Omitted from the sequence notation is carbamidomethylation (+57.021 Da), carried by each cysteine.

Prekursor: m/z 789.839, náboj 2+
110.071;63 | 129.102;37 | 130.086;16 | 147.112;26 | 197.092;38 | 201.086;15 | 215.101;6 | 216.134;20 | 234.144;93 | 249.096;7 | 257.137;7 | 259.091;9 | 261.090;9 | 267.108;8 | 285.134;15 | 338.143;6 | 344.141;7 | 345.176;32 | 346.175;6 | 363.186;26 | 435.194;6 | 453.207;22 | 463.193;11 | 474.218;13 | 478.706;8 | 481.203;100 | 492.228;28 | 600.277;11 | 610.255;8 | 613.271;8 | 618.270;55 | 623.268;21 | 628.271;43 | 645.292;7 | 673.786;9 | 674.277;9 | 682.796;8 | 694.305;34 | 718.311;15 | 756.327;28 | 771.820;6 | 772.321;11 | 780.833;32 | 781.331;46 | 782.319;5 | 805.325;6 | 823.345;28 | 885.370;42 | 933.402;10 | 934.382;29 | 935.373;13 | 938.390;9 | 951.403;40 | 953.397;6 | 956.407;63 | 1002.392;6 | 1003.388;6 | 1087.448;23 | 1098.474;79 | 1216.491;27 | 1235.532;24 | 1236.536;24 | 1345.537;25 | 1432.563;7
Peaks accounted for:
* 147.11 = y1
* 234.14 = y2
* 363.19 = y3
* 492.23 = y4
* 623.27 = y5
* 694.31 = y6
* 823.35 = y7
* 951.40 = y8
* 1098.47 = y9
* 1235.53 = y10
* 618.27 = y10 2+
* 682.80 = y11 2+
* 718.31 = y12 2+
* 215.10 = b2
* 344.14 = b3
* 481.20 = b4
* 628.27 = b5
* 756.33 = b6
* 885.37 = b7
* 956.41 = b8
* 478.71 = b8 2+
* 1087.45 = b9
* 1216.49 = b10
* 1345.54 = b11
* 1432.56 = b12
* 129.10 = y1-H2O
* 130.09 = y1-NH3
* 216.13 = y2-H2O
* 345.18 = y3-H2O
* 474.22 = y4-H2O
* 933.40 = y8-H2O
* 934.38 = y8-NH3
* 673.79 = y11-H2O 2+
* 674.28 = y11-NH3 2+
* 197.09 = b2-H2O
* 463.19 = b4-H2O
* 610.26 = b5-H2O
* 938.39 = b8-H2O
* 453.21 = a4
* 600.28 = a5
* 780.83 = p-H2O 2+
* 781.33 = p-NH3 2+
* 201.09 = int. AE
* 249.10 = int. EH-H2O
* 257.14 = int. HF-CO
* 259.09 = int. EE
* 261.09 = int. ME
* 267.11 = int. EH
* 285.13 = int. HF
* 338.14 = int. AEH
* 110.07 = H immonium
* 1236.54 = y10 M+1
Likeliest peptide: [Acetyl]-TAEHFQEAMEESK (very high, 99%)
PTMs: acetylation on the N-terminus; Formula: C66H99N17O26S; Theoretical neutral mass: 1577.6668 Da; Explained intensity: 94%; Measured neutral mass: 1577.663 Da; Residues the ladder does not order: none

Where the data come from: The biological source of the sample is Homo sapiens. Protease: trypsin. Fragmentation was carried out by HCD.